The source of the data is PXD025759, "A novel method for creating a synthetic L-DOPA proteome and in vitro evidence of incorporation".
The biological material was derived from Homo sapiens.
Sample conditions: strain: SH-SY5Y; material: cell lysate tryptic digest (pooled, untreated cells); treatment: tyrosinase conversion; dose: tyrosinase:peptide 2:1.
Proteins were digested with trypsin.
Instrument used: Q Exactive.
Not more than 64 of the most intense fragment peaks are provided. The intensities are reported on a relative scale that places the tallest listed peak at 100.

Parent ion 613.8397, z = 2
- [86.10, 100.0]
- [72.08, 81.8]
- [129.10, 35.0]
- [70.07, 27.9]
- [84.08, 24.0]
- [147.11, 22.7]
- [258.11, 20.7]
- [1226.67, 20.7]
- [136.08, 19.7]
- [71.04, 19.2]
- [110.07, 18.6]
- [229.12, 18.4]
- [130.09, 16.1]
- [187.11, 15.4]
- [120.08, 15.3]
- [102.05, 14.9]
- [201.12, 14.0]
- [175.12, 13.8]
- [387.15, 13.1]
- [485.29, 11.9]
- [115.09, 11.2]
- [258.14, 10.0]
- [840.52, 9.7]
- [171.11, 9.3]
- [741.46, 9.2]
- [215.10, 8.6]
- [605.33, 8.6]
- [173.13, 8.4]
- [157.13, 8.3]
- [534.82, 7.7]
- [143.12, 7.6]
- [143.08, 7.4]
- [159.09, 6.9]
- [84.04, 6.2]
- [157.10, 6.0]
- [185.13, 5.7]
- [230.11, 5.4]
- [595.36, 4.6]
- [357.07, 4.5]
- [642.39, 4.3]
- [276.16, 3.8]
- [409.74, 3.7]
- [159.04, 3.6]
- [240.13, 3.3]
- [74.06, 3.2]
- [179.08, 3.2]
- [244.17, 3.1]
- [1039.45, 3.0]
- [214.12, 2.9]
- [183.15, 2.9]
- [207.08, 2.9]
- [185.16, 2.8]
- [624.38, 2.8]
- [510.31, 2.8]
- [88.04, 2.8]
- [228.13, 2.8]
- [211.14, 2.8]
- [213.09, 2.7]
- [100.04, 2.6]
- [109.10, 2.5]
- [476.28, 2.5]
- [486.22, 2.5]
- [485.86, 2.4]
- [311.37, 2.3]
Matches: {"(+43.01)-DVEVVRPLEK": "85%"}
Modified residues: carbamylation on the N-terminus; Share of listed intensity explained: 68%; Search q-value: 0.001; Taxon: Homo sapiens; Measured neutral mass: 1225.665 Da; Stretches of unproven order: R6-L8
What each peak is: 147.11 y1 +K; 276.16 y2 +E; 642.39 y5 +RPL; 741.46 y6 +V; 840.52 y7 +V; 485.29 y8^2 +E; 534.82 y9^2 +V; 159.04 b1 +(+43.01)-D; 258.11 b2 +V; 387.15 b3 +E; 486.22 b4 +V; 129.10 y1-H2O; 130.09 y1-NH3; 258.14 y2-H2O; 624.38 y5-H2O; 476.28 y8-H2O^2; 230.11 a2; 605.33 p-NH3^2; 1226.67 p; 183.15 internal PL-CO; 201.12 internal VE-CO; 211.14 internal PL; 229.12 internal VE; 70.07 imm. P; 72.08 imm. V; 84.04 imm. E-H2O; 84.08 imm. K-NH3; 86.10 imm. L/I; 88.04 imm. D; 102.05 imm. E